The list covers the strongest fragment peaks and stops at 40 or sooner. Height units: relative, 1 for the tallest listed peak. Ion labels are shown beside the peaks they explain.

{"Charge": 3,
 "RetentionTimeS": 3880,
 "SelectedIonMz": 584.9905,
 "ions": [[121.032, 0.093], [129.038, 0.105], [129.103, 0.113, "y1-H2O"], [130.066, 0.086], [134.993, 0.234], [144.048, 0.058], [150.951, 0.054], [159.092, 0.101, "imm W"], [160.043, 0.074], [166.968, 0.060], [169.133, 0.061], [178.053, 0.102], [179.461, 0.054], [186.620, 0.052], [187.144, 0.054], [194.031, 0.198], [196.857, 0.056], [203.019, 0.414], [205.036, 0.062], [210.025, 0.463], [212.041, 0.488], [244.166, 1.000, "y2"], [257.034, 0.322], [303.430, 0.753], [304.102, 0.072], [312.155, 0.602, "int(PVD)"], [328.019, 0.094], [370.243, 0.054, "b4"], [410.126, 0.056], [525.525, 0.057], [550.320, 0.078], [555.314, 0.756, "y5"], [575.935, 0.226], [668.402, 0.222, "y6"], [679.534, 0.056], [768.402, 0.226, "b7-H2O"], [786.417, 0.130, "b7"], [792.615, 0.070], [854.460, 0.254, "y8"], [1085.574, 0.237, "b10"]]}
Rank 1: KAGLWETLGELPVDPK (prob. 90%)
Chemical formula: C81H129N19O24
Precursor mass error: +2.2 ppm
Share of listed intensity explained: 45%
Bond coverage: 6 of 15
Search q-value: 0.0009
From protein: Uncharacterized protein (Dvir\GJ22643, B4LZT7)
Protein positions: 208-223
Organism: Drosophila virilis
Precursor neutral mass: 1751.950 Da
Order not shown by the fragments: K1-L4, W5-T7, G9-E10, P12-D14, P15-K16

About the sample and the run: Derived from Drosophila virilis. Sample conditions: treatment: FLAG-only control pull-down; extract: anti-FLAG affinity purification, on-bead tryptic digest. The sample was digested using trypsin. Instrument: Q Exactive HF; fragmentation: HCD.